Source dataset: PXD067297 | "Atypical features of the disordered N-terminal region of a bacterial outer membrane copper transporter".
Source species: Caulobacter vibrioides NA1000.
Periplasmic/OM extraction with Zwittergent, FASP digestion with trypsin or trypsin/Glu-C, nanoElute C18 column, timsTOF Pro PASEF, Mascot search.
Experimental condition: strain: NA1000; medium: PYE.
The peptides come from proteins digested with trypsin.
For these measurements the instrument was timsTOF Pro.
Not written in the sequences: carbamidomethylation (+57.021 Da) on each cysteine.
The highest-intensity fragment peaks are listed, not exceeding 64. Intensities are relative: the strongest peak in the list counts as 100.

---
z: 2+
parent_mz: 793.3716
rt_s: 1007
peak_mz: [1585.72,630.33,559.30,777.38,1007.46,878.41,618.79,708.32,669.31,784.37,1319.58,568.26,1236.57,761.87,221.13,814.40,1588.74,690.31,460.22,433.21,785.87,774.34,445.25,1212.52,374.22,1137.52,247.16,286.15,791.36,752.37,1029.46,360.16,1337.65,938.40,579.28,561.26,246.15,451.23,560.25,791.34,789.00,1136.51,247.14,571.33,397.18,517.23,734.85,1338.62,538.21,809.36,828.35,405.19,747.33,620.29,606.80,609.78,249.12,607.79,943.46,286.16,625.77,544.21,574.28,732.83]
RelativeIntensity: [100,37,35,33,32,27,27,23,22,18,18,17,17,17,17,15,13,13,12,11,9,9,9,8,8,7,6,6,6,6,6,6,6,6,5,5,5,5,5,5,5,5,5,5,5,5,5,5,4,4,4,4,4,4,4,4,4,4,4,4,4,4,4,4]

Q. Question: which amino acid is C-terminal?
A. Arginine [R].

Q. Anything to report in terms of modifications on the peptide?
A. Yes. Modification list: oxidation on M8.

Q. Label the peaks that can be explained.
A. y2 at 246.15, y4 at 374.22, y5 at 445.25, y6 at 559.30, y7 at 630.33, y8 at 777.38, y9 at 878.41, y10 at 1007.46, y11 2+ at 568.26, y12 at 1236.57, y12 2+ at 618.79, y13 2+ at 669.31, b2 at 249.12, b4 at 451.23, b5 at 579.28, b6 at 708.32, b7 at 809.36, b11 at 1212.52, y10-CH4SO at 943.46, y12-H2O 2+ at 609.78, y13-H2O at 1319.58, b4-H2O at 433.21, b5-H2O at 561.26, b6-H2O at 690.31, b7-H2O at 791.36, b8-H2O at 938.40, a2 at 221.13, precursor-H2O 2+ at 784.37, precursor at 1585.72

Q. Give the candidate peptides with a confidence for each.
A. TFTTQETM[Oxidation]ANAGAAR
How sure: 99%

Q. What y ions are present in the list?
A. y2, y4, y5, y6, y7, y8, y9, y10, y11, y12 and y13.

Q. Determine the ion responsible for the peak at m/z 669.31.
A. m/z 669.31, ion y13 2+, the last 13 residues (TTQETMANAGAAR), charge 2+.